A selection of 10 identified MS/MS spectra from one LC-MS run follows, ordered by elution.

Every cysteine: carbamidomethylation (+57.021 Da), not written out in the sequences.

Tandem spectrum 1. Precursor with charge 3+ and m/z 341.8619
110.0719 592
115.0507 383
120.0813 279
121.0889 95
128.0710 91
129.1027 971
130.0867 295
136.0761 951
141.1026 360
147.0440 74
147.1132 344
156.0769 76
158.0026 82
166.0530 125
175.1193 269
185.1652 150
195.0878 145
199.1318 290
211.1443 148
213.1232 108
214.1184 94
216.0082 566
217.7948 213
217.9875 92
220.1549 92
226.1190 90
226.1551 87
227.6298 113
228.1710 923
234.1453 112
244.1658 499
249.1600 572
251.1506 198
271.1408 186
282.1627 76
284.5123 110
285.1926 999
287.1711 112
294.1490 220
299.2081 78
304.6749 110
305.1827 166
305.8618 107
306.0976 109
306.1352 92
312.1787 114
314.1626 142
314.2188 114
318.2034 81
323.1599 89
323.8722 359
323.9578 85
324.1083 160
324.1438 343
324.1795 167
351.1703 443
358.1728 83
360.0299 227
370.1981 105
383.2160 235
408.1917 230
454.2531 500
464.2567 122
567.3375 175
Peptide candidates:
- DK[GG]VLAAHR, 90%
Molecular formula: C43H74N16O13
Matched intensity: 13%
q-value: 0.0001
Protein match: Lon protease homolog 2, peroxisomal (LONP2, Q86WA8)
Protein positions: 785-792
Organism: Homo sapiens
Ion assignments:
y1	175.1193
y2	312.1787
y3	383.2160
y4	454.2531
y4^2+	227.6298
y5	567.3375
b2	358.1728
immonium H	110.0719

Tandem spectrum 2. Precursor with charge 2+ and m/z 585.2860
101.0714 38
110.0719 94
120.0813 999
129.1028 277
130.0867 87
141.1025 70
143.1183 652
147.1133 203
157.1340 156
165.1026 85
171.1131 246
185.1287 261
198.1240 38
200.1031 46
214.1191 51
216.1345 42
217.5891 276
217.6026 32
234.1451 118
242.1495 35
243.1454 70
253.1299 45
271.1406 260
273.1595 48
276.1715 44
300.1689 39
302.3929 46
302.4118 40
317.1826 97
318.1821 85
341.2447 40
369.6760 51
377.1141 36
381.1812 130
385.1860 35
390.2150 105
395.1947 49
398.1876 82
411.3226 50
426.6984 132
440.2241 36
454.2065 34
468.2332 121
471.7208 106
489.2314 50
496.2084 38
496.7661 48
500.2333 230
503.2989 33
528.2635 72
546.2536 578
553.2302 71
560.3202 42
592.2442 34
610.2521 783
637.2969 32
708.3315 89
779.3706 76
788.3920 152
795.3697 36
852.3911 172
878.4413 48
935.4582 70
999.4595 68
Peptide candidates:
- GLFK[GG]GGDM[Oxidation]SK, 99%
Molecular formula: C49H80N14O17S
Matched intensity: 69%
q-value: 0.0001
Protein match: Signal recognition particle subunit SRP54 (SRP54, P61011)
Protein positions: 439-448
Organism: Homo sapiens
Ion assignments:
y1	147.1133
y2	234.1451
y3	381.1812
y4	496.2084
y5	553.2302
y6	610.2521
y7	852.3911
y7^2+	426.6984
y8	999.4595
y8^2+	500.2333
b2	171.1131
b3	318.1821
b4	560.3202
b7^2+	395.1947
y1-18	129.1028
y1-17	130.0867
y2-18	216.1345
y3-64	317.1826
y5-64	489.2314
y6-64	546.2536
y6-18	592.2442
y7-64	788.3920
y8-64	935.4582
y8-64^2+	468.2332
b3-18	300.1689
a2	143.1183
int GGDM[Oxidation]	377.1141
int FK[GG]	390.2150
int LFK[GG]	503.2989
immonium F	120.0813

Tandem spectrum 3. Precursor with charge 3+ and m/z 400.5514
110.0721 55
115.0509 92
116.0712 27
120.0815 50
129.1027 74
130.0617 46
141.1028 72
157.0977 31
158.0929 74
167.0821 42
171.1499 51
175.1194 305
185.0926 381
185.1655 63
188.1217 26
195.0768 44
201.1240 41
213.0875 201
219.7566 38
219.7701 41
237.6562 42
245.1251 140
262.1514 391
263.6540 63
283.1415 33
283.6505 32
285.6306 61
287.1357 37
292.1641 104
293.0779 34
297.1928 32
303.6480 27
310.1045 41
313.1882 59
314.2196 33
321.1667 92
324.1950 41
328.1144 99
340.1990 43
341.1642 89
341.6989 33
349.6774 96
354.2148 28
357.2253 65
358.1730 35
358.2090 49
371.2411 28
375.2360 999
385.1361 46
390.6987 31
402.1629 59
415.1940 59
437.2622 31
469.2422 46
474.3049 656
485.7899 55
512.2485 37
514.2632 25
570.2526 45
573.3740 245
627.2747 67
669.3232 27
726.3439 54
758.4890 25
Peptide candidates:
- DPDGK[GG]VVLSR, 99%
Molecular formula: C50H86N16O18
Matched intensity: 67%
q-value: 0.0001
Protein match: Transmembrane emp24 domain-containing protein 4 (TMED4, Q7Z7H5)
Protein positions: 83-92
Organism: Homo sapiens
Ion assignments:
y1	175.1194
y2	262.1514
y3	375.2360
y3^2+	188.1217
y4	474.3049
y4^2+	237.6562
y5	573.3740
b2	213.0875
b3	328.1144
b4	385.1361
b5	627.2747
b6	726.3439
y1-17	158.0929
y2-17	245.1251
y3-18	357.2253
y3-17	358.2090
b2-18	195.0768
b3-18	310.1045
a2	185.0926
int LS	201.1240
int DGK[GG]	415.1940
int PDGK[GG]	512.2485
int DGK[GG]V	514.2632

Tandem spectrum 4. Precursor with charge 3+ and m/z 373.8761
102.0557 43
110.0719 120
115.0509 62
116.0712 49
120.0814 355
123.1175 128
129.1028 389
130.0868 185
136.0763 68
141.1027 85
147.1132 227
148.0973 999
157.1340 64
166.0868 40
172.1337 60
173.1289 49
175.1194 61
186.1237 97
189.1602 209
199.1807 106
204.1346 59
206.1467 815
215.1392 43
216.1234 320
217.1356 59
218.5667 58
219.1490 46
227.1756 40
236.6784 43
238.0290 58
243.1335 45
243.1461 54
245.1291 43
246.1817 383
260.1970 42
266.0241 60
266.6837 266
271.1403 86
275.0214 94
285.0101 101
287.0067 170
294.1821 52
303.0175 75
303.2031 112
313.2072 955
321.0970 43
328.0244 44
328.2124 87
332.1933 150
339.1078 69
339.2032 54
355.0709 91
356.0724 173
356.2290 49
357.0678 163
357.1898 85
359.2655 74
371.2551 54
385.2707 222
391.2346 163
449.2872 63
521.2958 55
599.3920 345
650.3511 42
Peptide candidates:
- NK[GG]LASTPFK, 90%
Molecular formula: C50H82N14O15
Matched intensity: 16%
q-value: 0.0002
Protein match: Lamina-associated polypeptide 2, isoform alpha (TMPO, P42166)
Protein positions: 666-674
Organism: Homo sapiens
Ion assignments:
y1	147.1132
y2	294.1821
y3	391.2346
y6	650.3511
b2	357.1898
y1-18	129.1028
y1-17	130.0868
immonium F	120.0814

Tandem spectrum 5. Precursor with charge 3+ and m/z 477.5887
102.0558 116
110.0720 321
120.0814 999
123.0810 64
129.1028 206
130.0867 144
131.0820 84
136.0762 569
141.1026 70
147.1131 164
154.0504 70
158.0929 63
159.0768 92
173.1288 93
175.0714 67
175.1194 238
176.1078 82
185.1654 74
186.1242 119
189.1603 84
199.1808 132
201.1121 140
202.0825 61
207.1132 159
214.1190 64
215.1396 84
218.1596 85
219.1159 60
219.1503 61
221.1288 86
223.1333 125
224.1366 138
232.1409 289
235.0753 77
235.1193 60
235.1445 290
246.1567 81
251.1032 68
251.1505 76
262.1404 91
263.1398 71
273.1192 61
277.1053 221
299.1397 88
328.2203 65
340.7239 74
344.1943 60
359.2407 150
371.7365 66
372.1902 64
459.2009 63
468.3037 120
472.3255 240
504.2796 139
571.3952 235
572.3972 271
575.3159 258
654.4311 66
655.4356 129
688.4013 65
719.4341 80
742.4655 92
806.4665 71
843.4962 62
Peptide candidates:
- ASNVLEEIAK[GG]DK, 90%
Molecular formula: C60H103N17O23
Matched intensity: 18%
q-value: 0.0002
Protein match: Pecanex-like protein 4 (PCNX4, Q63HM2)
Protein positions: 954-965
Organism: Homo sapiens
Ion assignments:
y1	147.1131
y2	262.1404
y3	504.2796
y4	575.3159
y5	688.4013
b2	159.0768
b3	273.1192
b4	372.1902
y1-18	129.1028
y1-17	130.0867
a2	131.0820
a4	344.1943
immonium E	102.0558

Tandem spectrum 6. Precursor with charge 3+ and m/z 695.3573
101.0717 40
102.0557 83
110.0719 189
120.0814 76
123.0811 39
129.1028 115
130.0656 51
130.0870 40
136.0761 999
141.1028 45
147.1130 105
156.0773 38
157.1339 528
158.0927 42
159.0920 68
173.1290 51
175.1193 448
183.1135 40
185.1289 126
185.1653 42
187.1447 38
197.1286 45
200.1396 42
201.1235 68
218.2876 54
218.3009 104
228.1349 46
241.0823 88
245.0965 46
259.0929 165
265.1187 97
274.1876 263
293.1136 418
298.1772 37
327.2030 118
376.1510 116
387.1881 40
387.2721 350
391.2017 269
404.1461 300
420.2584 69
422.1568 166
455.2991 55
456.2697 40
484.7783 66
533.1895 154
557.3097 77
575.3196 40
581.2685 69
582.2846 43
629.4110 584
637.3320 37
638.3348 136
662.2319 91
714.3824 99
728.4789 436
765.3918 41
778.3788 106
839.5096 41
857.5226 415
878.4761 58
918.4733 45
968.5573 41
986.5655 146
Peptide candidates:
- AIDSIHQLWK[GG]GTTQPM[Oxidation]K, 99%
Molecular formula: C91H146N26O28S
Matched intensity: 22%
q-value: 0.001
Protein match: Histone-lysine N-methyltransferase, H3 lysine-79 specific (DOT1L, Q8TEK3)
Protein positions: 81-97
Organism: Homo sapiens
Ion assignments:
y1	147.1130
y3	391.2017
y7	778.3788
b2	185.1289
b4	387.1881
b6	637.3320
b7	765.3918
b8	878.4761
y1-18	129.1028
y1-17	130.0870
y3-64	327.2030
y7-64	714.3824
a2	157.1339
immonium Q	101.0717
immonium H	110.0719
immonium W	159.0920

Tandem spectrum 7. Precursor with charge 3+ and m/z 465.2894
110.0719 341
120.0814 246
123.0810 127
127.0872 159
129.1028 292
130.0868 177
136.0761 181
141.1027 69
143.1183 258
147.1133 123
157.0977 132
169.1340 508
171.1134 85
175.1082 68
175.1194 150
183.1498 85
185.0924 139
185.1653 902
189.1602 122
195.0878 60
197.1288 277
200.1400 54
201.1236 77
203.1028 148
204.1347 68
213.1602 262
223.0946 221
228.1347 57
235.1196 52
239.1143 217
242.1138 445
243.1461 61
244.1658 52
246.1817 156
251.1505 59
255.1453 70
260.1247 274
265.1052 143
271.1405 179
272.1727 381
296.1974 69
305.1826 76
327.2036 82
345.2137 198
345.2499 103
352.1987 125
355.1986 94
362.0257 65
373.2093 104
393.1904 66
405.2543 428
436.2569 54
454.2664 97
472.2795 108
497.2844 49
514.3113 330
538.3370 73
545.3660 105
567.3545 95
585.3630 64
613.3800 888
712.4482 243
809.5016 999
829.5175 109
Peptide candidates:
- LVTTGIPVVK[GG]PR, 99%
Molecular formula: C63H112N18O17
Matched intensity: 63%
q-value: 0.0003
Protein match: Bridge-like lipid transfer protein family member 2 (BLTP2, Q14667)
Protein positions: 2049-2060
Organism: Homo sapiens
Ion assignments:
y1	175.1194
y2	272.1727
y3	514.3113
y4	613.3800
y5	712.4482
y6	809.5016
y6^2+	405.2543
b2	213.1602
b5	472.2795
b6	585.3630
y2-17	255.1453
y3-17	497.2844
b3-18	296.1974
b5-18	454.2664
b6-18	567.3545
a2	185.1653
int GI-28	143.1183
int PV-28	169.1340
int GI	171.1134
int TT-28	175.1082
int TT-18	185.0924
int PV	197.1288
int VT	201.1236
int TT	203.1028
int TTG-18	242.1138
int TTG	260.1247
int TTGI	373.2093
int PVVK[GG]	538.3370

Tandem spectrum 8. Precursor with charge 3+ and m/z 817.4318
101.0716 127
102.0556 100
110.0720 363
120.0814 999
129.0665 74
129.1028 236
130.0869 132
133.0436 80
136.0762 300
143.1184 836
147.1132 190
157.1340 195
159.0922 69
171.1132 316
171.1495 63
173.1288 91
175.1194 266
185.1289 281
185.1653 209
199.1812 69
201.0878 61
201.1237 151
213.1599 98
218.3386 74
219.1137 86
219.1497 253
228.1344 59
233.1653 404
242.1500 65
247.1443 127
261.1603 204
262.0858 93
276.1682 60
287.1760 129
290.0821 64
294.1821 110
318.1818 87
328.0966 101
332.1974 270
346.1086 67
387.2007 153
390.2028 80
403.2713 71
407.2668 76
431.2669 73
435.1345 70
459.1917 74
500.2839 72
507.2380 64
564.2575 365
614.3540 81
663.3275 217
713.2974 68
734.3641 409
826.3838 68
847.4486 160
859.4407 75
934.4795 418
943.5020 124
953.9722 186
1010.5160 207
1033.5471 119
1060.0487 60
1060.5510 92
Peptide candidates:
- LAFVLSSNSLK[GG]HCTELELFK, 90%
Molecular formula: C110H176N28O33S
Matched intensity: 35%
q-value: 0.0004
Ion assignments:
y1	147.1132
y2	294.1821
y3	407.2668
y15^2+	953.9722
y16^2+	1010.5160
y17^2+	1060.0487
b2	185.1289
b3	332.1974
b4	431.2669
y1-18	129.1028
y1-17	130.0869
a2	157.1340
a4	403.2713
int AFV	318.1818
immonium E	102.0556
immonium H	110.0720
immonium F	120.0814
immonium C(cam)	133.0436
y17^2+ 13C	1060.5510
Another precursor seems to contribute: FIECYIAEQNM[Oxidation]VSIAVGCATR/3 at m/z 816.73, with y1 175.1194, b2 261.1603, y2 276.1682, b3 390.2028, y4 507.2380, y5 564.2575, y6 663.3275, b5 713.2974, y7 734.3641, b6 826.3838, y8 847.4486, y9 934.4795, y10 1033.5471

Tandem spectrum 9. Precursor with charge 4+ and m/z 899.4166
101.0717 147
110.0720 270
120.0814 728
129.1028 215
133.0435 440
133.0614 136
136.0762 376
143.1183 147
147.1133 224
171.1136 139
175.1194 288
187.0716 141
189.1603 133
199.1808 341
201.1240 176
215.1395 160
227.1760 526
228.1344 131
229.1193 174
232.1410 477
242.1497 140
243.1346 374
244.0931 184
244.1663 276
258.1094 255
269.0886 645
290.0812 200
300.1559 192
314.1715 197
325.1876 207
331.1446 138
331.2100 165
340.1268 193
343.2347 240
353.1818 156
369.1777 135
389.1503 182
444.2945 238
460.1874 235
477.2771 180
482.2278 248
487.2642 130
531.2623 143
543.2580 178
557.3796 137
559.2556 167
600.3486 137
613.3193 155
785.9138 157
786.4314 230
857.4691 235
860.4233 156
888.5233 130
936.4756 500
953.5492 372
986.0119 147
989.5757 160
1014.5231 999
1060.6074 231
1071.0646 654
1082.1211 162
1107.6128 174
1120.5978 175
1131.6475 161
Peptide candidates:
- EGALELLADLCENM[Oxidation]DNAADFCQLSGM[Oxidation]HLLVGR, 90%
Molecular formula: C149H240N42O53S4
Matched intensity: 31%
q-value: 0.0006
Protein match: Hsp70-binding protein 1 (HSPBP1, Q9NZL4)
Protein positions: 121-152
Organism: Homo sapiens
Ion assignments:
y1	175.1194
y2	232.1410
y3	331.2100
y4	444.2945
y5	557.3796
y15^2+	860.4233
b2	187.0716
b3	258.1094
b6	613.3193
b4-18	353.1818
b5-18	482.2278
int GAL	242.1497
int LAD	300.1559
int ALE	314.1715
int DLC	389.1503
int ADLC	460.1874
immonium Q	101.0717
immonium H	110.0720
immonium F	120.0814
immonium C(cam)	133.0435

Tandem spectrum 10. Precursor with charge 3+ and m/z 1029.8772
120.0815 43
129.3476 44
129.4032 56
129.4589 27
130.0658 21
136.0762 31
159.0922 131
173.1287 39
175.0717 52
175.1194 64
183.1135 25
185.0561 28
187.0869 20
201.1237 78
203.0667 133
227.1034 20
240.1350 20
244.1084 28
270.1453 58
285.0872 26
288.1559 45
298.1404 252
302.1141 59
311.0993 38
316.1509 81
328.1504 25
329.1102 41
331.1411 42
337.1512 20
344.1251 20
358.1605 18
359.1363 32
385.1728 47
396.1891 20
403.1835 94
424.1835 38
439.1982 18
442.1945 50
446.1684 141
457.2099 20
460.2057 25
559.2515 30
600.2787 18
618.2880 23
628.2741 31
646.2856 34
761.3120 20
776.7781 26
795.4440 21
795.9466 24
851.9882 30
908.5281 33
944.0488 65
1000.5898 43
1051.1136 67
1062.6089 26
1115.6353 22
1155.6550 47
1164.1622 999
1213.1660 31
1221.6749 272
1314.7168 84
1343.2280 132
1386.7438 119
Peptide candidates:
- DSLSGWDPETLALLLREELQAYK[GG]AVR, 99%
Molecular formula: C137H219N37O44
Matched intensity: 85%
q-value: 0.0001
Protein match: Separin (ESPL1, Q14674)
Protein positions: 571-596
Organism: Homo sapiens
Ion assignments:
y1	175.1194
y8	1062.6089
y12^2+	795.4440
y13^2+	851.9882
y14^2+	908.5281
y15^2+	944.0488
y16^2+	1000.5898
y17^2+	1051.1136
y18^2+	1115.6353
y19^2+	1164.1622
y20^2+	1221.6749
y21^2+	1314.7168
y22^2+	1343.2280
y23^2+	1386.7438
b2	203.0667
b3	316.1509
b4	403.1835
b5	460.2057
b6	646.2856
b7	761.3120
y19-17^2+	1155.6550
y20-17^2+	1213.1660
b2-18	185.0561
b3-18	298.1404
b4-18	385.1728
b5-18	442.1945
b6-18	628.2741
a2	175.0717
a3	288.1559
a6	618.2880
int SL-28	173.1287
int SL-18	183.1135
int SL	201.1237
int PE	227.1034
int GW	244.1084
int WD	302.1141
int PET	328.1504
int SGW	331.1411
int GWD	359.1363
int SGWD	446.1684
immonium Y	136.0762
immonium W	159.0922
y12^2+ 13C	795.9466

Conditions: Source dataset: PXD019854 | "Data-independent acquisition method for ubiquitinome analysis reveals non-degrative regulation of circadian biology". Origin (species): Homo sapiens. The study develops a data-independent acquisition workflow for antibody-enriched diGly (ubiquitin remnant) peptides and applies it to TNF signaling and the circadian ubiquitinome in human cell lines. Conditions of this sample: strain: U2OS; material: cells; treatment: MG132 (proteasome inhibitor); dose: 10 µM; time: 4 h; medium: DMEM with 10% fetal bovine serum; extract: diGly (K-ε-GG) antibody enrichment; fraction: pool P1. Protein digestion was performed with trypsin. Mass spectrometer: Q Exactive. Fragmentation method: HCD.